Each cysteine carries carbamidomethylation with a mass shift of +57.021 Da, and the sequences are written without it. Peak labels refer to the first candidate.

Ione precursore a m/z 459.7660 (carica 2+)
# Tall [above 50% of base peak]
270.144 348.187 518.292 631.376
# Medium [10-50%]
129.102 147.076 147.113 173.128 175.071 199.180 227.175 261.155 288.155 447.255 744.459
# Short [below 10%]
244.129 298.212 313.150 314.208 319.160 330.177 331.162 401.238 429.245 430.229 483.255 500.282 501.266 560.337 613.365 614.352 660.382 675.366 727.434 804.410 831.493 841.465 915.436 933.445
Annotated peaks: y(1) 147.113, y(2) 261.155, y(3) 348.187, y(4) 447.255, y(5) 518.292, y(6) 631.376, y(7) 744.459, y(8) 831.493, b(2) 175.071, b(3) 288.155, b(4) 401.238, y(1)-H2O 129.102, y(2)-NH3 244.129, y(3)-H2O 330.177, y(3)-NH3 331.162, y(4)-H2O 429.245, y(4)-NH3 430.229, y(5)-H2O 500.282, y(5)-NH3 501.266, y(6)-H2O 613.365, y(6)-NH3 614.352, y(7)-NH3 727.434, b(3)-H2O 270.144, a(2) 147.076, LL-CO internal 199.180, LL internal 227.175, LLA internal 298.212, SLL internal 314.208
Ranked matches:
* SSLLAVSNK - 99%
Mods: none
Formula: C39H71N11O14
Mass error: -0.8 ppm
Share of listed intensity explained: 93%
Cleavages seen: 8 of 8
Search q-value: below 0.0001
Source protein: Nuclear pore complex protein Nup214 (NUP214, P35658)
Measured neutral mass: 917.517 Da
Order not shown by the fragments: none

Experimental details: Organism: Homo sapiens. Enzyme: trypsin. The fragmentation method was HCD.